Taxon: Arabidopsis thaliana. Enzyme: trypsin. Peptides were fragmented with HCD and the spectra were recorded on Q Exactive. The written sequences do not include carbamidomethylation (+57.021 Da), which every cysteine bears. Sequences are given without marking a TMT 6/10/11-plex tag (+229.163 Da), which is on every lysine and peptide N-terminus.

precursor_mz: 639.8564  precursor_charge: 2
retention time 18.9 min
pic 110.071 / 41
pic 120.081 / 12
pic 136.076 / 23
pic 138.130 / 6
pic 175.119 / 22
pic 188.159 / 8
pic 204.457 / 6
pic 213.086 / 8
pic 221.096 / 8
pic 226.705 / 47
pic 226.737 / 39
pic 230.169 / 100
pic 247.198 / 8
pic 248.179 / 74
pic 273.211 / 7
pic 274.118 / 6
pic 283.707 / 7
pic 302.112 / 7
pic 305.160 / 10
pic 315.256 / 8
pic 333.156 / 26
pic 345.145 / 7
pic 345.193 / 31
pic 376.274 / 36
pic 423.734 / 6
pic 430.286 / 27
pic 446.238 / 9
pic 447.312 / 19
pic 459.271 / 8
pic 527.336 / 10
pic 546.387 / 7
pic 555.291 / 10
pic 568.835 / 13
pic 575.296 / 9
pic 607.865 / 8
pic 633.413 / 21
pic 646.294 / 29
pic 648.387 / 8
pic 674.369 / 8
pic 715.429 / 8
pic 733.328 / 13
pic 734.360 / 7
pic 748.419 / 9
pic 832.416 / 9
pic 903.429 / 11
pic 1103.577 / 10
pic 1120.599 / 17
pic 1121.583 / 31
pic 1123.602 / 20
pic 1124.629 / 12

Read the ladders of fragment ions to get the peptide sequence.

Neutral precursor mass: 1277.698 Da, from m/z 639.8564 at charge 2+.

y ladder from the C-terminus, baseline water + proton = 19.018:
y1 376.274: +357.256 = K(+229.16)
y2 447.312: +71.038 = A
y3 546.387: +99.075 = V
y4 633.413: +87.026 = S
Whole peptide (MH+) minus the last y ion: 645.29 = an unread stretch

b ladder, read from the N-terminal end, beginning with a proton (1.007):
b1 345.193: +344.186 = D with the terminal +229.16
b3 646.294: +301.101 = a gap that may be D + W (this step gives no order)
b4 733.328: +87.034 = S
b5 832.416: +99.088 = V
MH+ minus water minus the last b ion: 428.28 = a gap that may be A + K(+229.16) (this step gives no order)

What the steps support is D{301.101}SVAK; they leave the rest open.

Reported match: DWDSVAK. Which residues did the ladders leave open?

WD accounts for the 301.101 gap (calc. 301.106).
The whole peptide comes to 1277.702 Da, against 1277.698 measured.

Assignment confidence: near certain, 99%
Peak labels:
376.274,y1 +K
447.312,y2 +A
546.387,y3 +V
633.413,y4 +S
748.419,y5 +D
345.193,b1 +D
646.294,b3 +WD
733.328,b4 +S
832.416,b5 +V
903.429,b6 +A
430.286,y2-NH3
230.169,cleaved tag